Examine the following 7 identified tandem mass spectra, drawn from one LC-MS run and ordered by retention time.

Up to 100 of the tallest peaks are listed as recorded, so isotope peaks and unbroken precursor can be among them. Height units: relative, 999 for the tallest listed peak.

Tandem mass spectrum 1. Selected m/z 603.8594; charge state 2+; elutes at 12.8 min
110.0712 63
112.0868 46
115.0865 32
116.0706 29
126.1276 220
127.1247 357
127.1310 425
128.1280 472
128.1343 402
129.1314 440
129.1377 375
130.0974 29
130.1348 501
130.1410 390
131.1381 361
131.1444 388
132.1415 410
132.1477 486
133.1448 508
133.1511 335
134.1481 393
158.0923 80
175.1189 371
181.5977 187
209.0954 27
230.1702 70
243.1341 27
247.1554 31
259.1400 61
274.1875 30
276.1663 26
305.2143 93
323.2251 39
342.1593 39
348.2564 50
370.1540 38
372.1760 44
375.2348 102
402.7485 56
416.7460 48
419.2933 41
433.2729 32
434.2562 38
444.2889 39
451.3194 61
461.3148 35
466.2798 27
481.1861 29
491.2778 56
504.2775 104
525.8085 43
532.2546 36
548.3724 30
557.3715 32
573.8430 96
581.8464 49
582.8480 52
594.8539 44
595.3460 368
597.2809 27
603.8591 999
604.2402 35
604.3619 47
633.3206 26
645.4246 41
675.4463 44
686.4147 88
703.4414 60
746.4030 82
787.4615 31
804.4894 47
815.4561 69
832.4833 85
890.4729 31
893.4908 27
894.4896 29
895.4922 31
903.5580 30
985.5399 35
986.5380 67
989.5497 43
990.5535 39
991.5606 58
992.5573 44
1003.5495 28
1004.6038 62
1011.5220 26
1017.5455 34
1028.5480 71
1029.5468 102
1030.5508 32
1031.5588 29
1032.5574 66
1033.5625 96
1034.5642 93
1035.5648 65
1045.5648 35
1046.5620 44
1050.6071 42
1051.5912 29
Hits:
#1 (tmtpro)-RLEEVTR (99%)
Error: -0.9 ppm; Explained intensity: 77%; Observed mass: 1205.704 Da; Residues the ladder does not order: none
Annotated peaks: 175.1189 y1 +R | 276.1663 y2 +T | 375.2348 y3 +V | 504.2775 y4 +E | 633.3206 y5 +E | 746.4030 y6 +L | 461.3148 b1 +(tmtpro)-R | 703.4414 b3 +LE | 832.4833 b4 +E | 416.7460 b4^2 | 466.2798 b5^2 +V | 158.0923 y1-NH3 | 259.1400 y2-NH3 | 557.3715 b2-NH3 | 686.4147 b3-NH3 | 815.4561 b4-NH3 | 675.4463 a3 | 804.4894 a4 | 594.8539 precursor-H2O^2 | 595.3460 precursor-NH3^2 | 603.8591 precursor^2 | 372.1760 LEE internal | 112.0868 Imm-R-NH3 | 305.2143 whole tag | 126.1276 reporter | 127.1247 reporter | 127.1310 reporter | 128.1280 reporter | 128.1343 reporter | 129.1314 reporter | 129.1377 reporter | 130.1348 reporter | 130.1410 reporter | 131.1381 reporter | 131.1444 reporter | 132.1415 reporter | 132.1477 reporter | 133.1448 reporter | 133.1511 reporter | 134.1481 reporter | 604.3619 precursor^2+i

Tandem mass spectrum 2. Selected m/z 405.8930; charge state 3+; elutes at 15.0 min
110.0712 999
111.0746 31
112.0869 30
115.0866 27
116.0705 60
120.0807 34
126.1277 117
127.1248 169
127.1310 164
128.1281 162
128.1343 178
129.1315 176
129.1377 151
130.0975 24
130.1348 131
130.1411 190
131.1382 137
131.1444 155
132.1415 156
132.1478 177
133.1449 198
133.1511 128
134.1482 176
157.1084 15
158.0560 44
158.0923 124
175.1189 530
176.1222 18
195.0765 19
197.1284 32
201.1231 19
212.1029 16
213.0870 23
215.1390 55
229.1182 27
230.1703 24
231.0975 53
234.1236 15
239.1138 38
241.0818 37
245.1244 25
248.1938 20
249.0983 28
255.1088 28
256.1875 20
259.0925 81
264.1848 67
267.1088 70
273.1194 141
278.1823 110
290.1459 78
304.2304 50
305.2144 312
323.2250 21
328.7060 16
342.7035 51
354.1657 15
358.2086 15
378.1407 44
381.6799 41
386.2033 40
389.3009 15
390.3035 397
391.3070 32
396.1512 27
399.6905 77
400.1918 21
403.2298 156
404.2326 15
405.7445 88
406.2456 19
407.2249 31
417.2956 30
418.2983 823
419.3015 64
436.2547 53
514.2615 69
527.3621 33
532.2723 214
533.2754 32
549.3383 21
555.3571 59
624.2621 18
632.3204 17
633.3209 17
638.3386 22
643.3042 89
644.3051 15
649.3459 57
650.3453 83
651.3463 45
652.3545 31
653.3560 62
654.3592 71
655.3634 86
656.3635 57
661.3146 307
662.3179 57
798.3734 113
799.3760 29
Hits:
#1 (tmtpro)-LHEEIDR (99%)
Error: -0.7 ppm; Explained intensity: 84%; Observed mass: 1214.657 Da; Residues the ladder does not order: none
Annotated peaks: 175.1189 y1 +R | 290.1459 y2 +D | 403.2298 y3 +I | 532.2723 y4 +E | 661.3146 y5 +E | 798.3734 y6 +H | 399.6905 y6^2 | 418.2983 b1 +(tmtpro)-L | 555.3571 b2 +H | 278.1823 b2^2 | 342.7035 b3^2 +E | 157.1084 y1-H2O | 158.0923 y1-NH3 | 273.1194 y2-NH3 | 386.2033 y3-NH3 | 514.2615 y4-H2O | 643.3042 y5-H2O | 390.3035 a1 | 527.3621 a2 | 201.1231 ID-CO internal | 229.1182 ID internal | 231.0975 EE-CO internal | 239.1138 HE-CO internal | 241.0818 EE-H2O internal | 249.0983 HE-H2O internal | 259.0925 EE internal | 267.1088 HE internal | 378.1407 HEE-H2O internal | 396.1512 HEE internal | 110.0712 Imm-H | 112.0869 Imm-R-NH3 | 305.2144 whole tag | 126.1277 reporter | 127.1248 reporter | 127.1310 reporter | 128.1281 reporter | 128.1343 reporter | 129.1315 reporter | 129.1377 reporter | 130.1348 reporter | 130.1411 reporter | 131.1382 reporter | 131.1444 reporter | 132.1415 reporter | 132.1478 reporter | 133.1449 reporter | 133.1511 reporter | 134.1482 reporter | 111.0746 Imm-H+i | 176.1222 y1+i | 391.3070 a1+i | 400.1918 y6^2+i | 404.2326 y3+i | 419.3015 b1+i | 533.2754 y4+i | 644.3051 y5-H2O+i | 662.3179 y5+i | 799.3760 y6+i

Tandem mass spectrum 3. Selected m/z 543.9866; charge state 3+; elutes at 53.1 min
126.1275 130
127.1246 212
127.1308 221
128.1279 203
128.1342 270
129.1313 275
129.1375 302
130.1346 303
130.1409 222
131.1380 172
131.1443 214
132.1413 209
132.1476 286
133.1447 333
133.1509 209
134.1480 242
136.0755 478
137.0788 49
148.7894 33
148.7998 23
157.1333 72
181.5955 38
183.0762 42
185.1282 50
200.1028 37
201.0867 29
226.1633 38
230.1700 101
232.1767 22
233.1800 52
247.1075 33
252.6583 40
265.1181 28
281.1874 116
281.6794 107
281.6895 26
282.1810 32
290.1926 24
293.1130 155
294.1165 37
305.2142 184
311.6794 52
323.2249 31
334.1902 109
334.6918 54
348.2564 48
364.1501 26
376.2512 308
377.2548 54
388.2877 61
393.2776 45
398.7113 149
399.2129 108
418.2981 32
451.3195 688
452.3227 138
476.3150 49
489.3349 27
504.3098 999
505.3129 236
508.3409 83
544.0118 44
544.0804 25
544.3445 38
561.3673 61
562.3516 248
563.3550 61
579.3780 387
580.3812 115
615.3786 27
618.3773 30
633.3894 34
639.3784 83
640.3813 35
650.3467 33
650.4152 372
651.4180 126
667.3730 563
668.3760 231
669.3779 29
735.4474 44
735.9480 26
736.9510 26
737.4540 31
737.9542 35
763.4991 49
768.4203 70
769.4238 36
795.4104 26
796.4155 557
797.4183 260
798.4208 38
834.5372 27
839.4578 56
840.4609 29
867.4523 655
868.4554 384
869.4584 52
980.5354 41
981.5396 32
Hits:
#1 (tmtpro)-AQYEALAQK(tmtpro) (99%)
Error: -0.2 ppm; Explained intensity: 89%; Observed mass: 1628.938 Da; Residues the ladder does not order: none
Annotated peaks: 451.3195 y1 +K(tmtpro) | 226.1633 y1^2 | 579.3780 y2 +Q | 290.1926 y2^2 | 650.4152 y3 +A | 763.4991 y4 +L | 834.5372 y5 +A | 376.2512 b1 +(tmtpro)-A | 504.3098 b2 +Q | 667.3730 b3 +Y | 796.4155 b4 +E | 867.4523 b5 +A | 980.5354 b6 +L | 561.3673 y2-H2O | 562.3516 y2-NH3 | 281.6794 y2-NH3^2 | 633.3894 y3-NH3 | 650.3467 b3-NH3 | 348.2564 a1 | 476.3150 a2 | 639.3784 a3 | 768.4203 a4 | 839.4578 a5 | 157.1333 AL-CO internal | 183.0762 EA-H2O internal | 185.1282 AL internal | 200.1028 AQ internal | 201.0867 EA internal | 265.1181 YE-CO internal | 293.1130 YE internal | 364.1501 YEA internal | 136.0755 Imm-Y | 305.2142 whole tag | 126.1275 reporter | 127.1246 reporter | 127.1308 reporter | 128.1279 reporter | 128.1342 reporter | 129.1313 reporter | 129.1375 reporter | 130.1346 reporter | 130.1409 reporter | 131.1380 reporter | 131.1443 reporter | 132.1413 reporter | 132.1476 reporter | 133.1447 reporter | 133.1509 reporter | 134.1480 reporter | 137.0788 Imm-Y+i | 282.1810 y2-NH3^2+i | 294.1165 YE internal+i | 377.2548 b1+i | 452.3227 y1+i | 505.3129 b2+i | 563.3550 y2-NH3+i | 580.3812 y2+i | 640.3813 a3+i | 651.4180 y3+i | 668.3760 b3+i | 669.3779 b3+2i | 769.4238 a4+i | 797.4183 b4+i | 798.4208 b4+2i | 840.4609 a5+i | 868.4554 b5+i | 869.4584 b5+2i | 981.5396 b6+i

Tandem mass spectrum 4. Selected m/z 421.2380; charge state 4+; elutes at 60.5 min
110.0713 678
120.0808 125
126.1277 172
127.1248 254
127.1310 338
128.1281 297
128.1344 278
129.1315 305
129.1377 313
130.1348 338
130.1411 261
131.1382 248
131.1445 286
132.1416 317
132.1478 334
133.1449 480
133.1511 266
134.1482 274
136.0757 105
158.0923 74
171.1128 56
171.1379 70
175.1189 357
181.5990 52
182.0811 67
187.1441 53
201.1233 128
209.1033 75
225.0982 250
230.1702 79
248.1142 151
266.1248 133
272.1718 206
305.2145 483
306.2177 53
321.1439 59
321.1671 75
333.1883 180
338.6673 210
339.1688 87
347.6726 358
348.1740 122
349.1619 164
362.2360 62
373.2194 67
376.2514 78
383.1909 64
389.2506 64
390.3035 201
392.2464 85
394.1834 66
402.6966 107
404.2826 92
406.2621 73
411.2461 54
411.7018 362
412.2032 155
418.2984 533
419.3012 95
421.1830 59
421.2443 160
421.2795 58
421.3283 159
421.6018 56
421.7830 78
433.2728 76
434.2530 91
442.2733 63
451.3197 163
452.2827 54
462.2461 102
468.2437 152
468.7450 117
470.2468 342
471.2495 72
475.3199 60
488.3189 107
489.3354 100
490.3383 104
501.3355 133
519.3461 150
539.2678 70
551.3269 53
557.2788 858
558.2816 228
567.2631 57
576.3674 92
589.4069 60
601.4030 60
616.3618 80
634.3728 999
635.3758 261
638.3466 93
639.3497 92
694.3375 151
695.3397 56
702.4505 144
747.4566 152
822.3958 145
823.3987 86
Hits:
#1 (tmtpro)-LTDLLGAHSHSAR (99%)
Error: -0.2 ppm; Explained intensity: 77%; Observed mass: 1680.923 Da; Residues the ladder does not order: S11-A12
Annotated peaks: 175.1189 y1 +R | 333.1883 y3 +SA | 470.2468 y4 +H | 557.2788 y5 +S | 694.3375 y6 +H | 347.6726 y6^2 | 383.1909 y7^2 +A | 822.3958 y8 +G | 411.7018 y8^2 | 468.2437 y9^2 +L | 418.2984 b1 +(tmtpro)-L | 519.3461 b2 +T | 634.3728 b3 +D | 747.4566 b4 +L | 158.0923 y1-NH3 | 539.2678 y5-H2O | 338.6673 y6-H2O^2 | 402.6966 y8-H2O^2 | 501.3355 b2-H2O | 616.3618 b3-H2O | 390.3035 a1 | 171.1128 LG internal | 209.1033 AH internal | 225.0982 HS internal | 266.1248 GAH internal | 110.0713 Imm-H | 305.2145 whole tag | 126.1277 reporter | 127.1248 reporter | 127.1310 reporter | 128.1281 reporter | 128.1344 reporter | 129.1315 reporter | 129.1377 reporter | 130.1348 reporter | 130.1411 reporter | 131.1382 reporter | 131.1445 reporter | 132.1416 reporter | 132.1478 reporter | 133.1449 reporter | 133.1511 reporter | 134.1482 reporter | 306.2177 whole tag+i | 339.1688 y6-H2O^2+i | 348.1740 y6^2+i | 412.2032 y8^2+i | 419.3012 b1+i | 468.7450 y9^2+i | 471.2495 y4+i | 558.2816 y5+i | 635.3758 b3+i | 695.3397 y6+i | 823.3987 y8+i

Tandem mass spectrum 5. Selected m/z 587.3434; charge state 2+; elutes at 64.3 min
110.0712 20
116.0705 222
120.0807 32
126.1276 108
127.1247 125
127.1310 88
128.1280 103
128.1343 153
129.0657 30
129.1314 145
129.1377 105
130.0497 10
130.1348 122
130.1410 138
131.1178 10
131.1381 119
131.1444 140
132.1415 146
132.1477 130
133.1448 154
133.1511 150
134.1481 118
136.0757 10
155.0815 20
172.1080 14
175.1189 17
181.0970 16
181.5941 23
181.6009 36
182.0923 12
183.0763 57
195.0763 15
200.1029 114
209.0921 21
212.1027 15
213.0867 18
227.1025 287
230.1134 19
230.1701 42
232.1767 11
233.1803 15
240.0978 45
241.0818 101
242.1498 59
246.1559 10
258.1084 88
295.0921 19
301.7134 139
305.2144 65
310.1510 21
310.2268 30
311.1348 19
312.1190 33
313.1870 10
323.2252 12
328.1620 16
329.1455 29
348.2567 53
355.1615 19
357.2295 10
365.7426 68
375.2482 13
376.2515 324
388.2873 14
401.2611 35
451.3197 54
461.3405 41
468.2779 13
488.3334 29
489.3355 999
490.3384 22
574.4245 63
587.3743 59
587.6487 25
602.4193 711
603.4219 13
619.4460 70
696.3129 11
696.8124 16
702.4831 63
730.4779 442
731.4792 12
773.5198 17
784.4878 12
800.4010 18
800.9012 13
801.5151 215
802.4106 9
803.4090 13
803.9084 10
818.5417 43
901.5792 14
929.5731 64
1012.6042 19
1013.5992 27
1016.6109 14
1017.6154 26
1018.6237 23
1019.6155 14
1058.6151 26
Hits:
#1 (tmtpro)-ALLQAQEP (99%)
Error: -0.3 ppm; Explained intensity: 81%; Observed mass: 1172.672 Da; Residues the ladder does not order: none
Annotated peaks: 116.0705 y1 +P | 376.2515 b1 +(tmtpro)-A | 489.3355 b2 +L | 602.4193 b3 +L | 730.4779 b4 +Q | 801.5151 b5 +A | 929.5731 b6 +Q | 1058.6151 b7 +E | 227.1025 y2-H2O | 355.1615 y3-H2O | 784.4878 b5-NH3 | 348.2567 a1 | 461.3405 a2 | 574.4245 a3 | 702.4831 a4 | 773.5198 a5 | 901.5792 a6 | 172.1080 QA-CO internal | 200.1029 QA internal | 230.1134 QE-CO internal | 240.0978 QE-H2O internal | 242.1498 LQ internal | 258.1084 QE internal | 311.1348 AQE-H2O internal | 313.1870 LQA internal | 328.1620 QAQ internal | 329.1455 AQE internal | 305.2144 whole tag | 126.1276 reporter | 127.1247 reporter | 127.1310 reporter | 128.1280 reporter | 128.1343 reporter | 129.1314 reporter | 129.1377 reporter | 130.1348 reporter | 130.1410 reporter | 131.1381 reporter | 131.1444 reporter | 132.1415 reporter | 132.1477 reporter | 133.1448 reporter | 133.1511 reporter | 134.1481 reporter | 490.3384 b2+i | 603.4219 b3+i | 731.4792 b4+i

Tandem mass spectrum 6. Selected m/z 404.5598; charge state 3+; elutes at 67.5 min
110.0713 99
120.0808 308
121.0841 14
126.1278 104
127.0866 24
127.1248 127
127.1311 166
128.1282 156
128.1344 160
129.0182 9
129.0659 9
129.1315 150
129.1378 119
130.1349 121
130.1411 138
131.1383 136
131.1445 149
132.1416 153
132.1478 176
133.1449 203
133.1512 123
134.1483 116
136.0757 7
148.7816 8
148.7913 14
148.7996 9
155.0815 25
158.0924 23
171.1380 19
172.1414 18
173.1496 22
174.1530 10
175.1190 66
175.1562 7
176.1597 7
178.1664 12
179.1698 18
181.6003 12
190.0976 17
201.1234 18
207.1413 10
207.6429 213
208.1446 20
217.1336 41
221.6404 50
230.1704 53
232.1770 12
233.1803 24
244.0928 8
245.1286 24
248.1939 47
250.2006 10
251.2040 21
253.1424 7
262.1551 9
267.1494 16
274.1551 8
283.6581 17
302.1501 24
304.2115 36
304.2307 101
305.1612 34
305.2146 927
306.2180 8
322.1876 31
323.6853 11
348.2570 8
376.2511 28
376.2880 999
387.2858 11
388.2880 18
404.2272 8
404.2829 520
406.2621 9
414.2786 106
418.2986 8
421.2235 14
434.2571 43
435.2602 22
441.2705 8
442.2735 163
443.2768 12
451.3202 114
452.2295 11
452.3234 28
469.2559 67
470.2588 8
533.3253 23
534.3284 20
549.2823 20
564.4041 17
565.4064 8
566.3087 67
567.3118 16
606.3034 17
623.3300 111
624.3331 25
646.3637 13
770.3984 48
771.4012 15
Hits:
#1 (tmtpro)-HFGPFFR (99%)
Error: +0.3 ppm; Explained intensity: 62%; Observed mass: 1210.658 Da; Residues the ladder does not order: none
Annotated peaks: 175.1190 y1 +R | 322.1876 y2 +F | 469.2559 y3 +F | 566.3087 y4 +P | 283.6581 y4^2 | 623.3300 y5 +G | 770.3984 y6 +F | 442.2735 b1 +(tmtpro)-H | 221.6404 b1^2 | 646.3637 b3 +FG | 323.6853 b3^2 | 158.0924 y1-NH3 | 305.1612 y2-NH3 | 452.2295 y3-NH3 | 549.2823 y4-NH3 | 606.3034 y5-NH3 | 414.2786 a1 | 302.1501 FGP internal | 110.0713 Imm-H | 120.0808 Imm-F | 305.2146 whole tag | 126.1278 reporter | 127.1248 reporter | 127.1311 reporter | 128.1282 reporter | 128.1344 reporter | 129.1315 reporter | 129.1378 reporter | 130.1349 reporter | 130.1411 reporter | 131.1383 reporter | 131.1445 reporter | 132.1416 reporter | 132.1478 reporter | 133.1449 reporter | 133.1512 reporter | 134.1483 reporter | 121.0841 Imm-F+i | 306.2180 whole tag+i | 443.2768 b1+i | 470.2588 y3+i | 567.3118 y4+i | 624.3331 y5+i | 771.4012 y6+i

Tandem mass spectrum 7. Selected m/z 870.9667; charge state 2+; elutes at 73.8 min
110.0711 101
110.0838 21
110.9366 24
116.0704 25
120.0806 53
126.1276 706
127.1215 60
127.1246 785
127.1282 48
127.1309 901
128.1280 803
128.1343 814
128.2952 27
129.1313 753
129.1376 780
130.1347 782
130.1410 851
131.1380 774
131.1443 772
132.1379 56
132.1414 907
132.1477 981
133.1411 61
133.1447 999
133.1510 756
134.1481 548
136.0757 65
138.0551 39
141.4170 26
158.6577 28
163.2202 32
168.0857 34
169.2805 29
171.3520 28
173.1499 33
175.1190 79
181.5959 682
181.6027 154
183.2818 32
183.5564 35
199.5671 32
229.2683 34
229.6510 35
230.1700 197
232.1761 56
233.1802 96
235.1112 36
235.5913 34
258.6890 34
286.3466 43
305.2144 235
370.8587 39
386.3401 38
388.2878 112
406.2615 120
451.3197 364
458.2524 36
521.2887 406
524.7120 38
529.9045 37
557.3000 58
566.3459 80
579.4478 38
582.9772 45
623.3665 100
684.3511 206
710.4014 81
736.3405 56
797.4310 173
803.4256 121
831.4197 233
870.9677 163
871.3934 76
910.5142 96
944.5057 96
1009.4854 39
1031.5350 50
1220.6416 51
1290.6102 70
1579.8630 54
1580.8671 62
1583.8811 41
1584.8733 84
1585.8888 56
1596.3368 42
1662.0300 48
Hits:
#1 (tmtpro)-TDYFLSSGDK(tmtpro) (99%)
Error: -2.2 ppm; Explained intensity: 84%; Observed mass: 1739.919 Da; Residues the ladder does not order: none
Annotated peaks: 451.3197 y1 +K(tmtpro) | 566.3459 y2 +D | 623.3665 y3 +G | 710.4014 y4 +S | 797.4310 y5 +S | 910.5142 y6 +L | 1220.6416 y8 +YF | 406.2615 b1 +(tmtpro)-T | 521.2887 b2 +D | 684.3511 b3 +Y | 831.4197 b4 +F | 944.5057 b5 +L | 1031.5350 b6 +S | 1290.6102 b9 +SGD | 803.4256 a4 | 870.9677 precursor^2 | 120.0806 Imm-F | 136.0757 Imm-Y | 305.2144 whole tag | 126.1276 reporter | 127.1215 reporter | 127.1246 reporter | 127.1282 reporter | 127.1309 reporter | 128.1280 reporter | 128.1343 reporter | 129.1313 reporter | 129.1376 reporter | 130.1347 reporter | 130.1410 reporter | 131.1380 reporter | 131.1443 reporter | 132.1379 reporter | 132.1414 reporter | 132.1477 reporter | 133.1411 reporter | 133.1447 reporter | 133.1510 reporter | 134.1481 reporter

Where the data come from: The sample was obtained from Mus musculus. A TMTpro 16-plex reference sample built from liver proteomes of eight genetically divergent mouse strains serves as a standard to measure reporter-ion interference, using peptides carrying strain-specific missense variants. The same mixed standard was injected in triplicate with three acquisition methods (high-resolution MS2, SPS-MS3, real-time-search MS3), each with and without FAIMS ion mobility. The sample: material: liver; mixed channels: liver from 8 mouse strains (129S1/SvImJ, A/J, C57BL/6J, CAST/EiJ, NOD/ShiLtJ, NZO/HlLtJ, PWK/PhJ, WSB/EiJ). Proteins were subjected to digestion with trypsin. Measured on Orbitrap Eclipse (HCD).